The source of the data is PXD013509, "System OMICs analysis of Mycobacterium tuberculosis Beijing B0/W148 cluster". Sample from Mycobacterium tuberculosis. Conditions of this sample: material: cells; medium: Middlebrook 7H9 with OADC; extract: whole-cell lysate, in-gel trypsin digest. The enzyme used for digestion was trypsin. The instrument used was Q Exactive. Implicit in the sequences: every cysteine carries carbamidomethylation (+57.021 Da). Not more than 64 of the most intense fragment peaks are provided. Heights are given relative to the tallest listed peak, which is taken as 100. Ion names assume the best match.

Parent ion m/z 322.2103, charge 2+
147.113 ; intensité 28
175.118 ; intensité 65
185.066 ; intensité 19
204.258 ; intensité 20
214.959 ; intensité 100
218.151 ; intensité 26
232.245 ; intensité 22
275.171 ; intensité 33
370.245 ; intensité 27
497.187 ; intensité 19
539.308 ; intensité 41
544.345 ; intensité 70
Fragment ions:
147.113  y1
218.151  y2
275.171  y3
544.345  y6
370.245  y4-H2O
Likeliest peptide: VGVLGAK
How sure: confident
Mods: none
Chemical formula: C29H54N8O8
Error: -0.6 ppm
Matched intensity: 39%
Bonds covered: 4 of 6
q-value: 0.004
Protein: 4-hydroxy-tetrahydrodipicolinate reductase (dapB, P9WP23)
Residues whose order the peaks leave open: G2-L4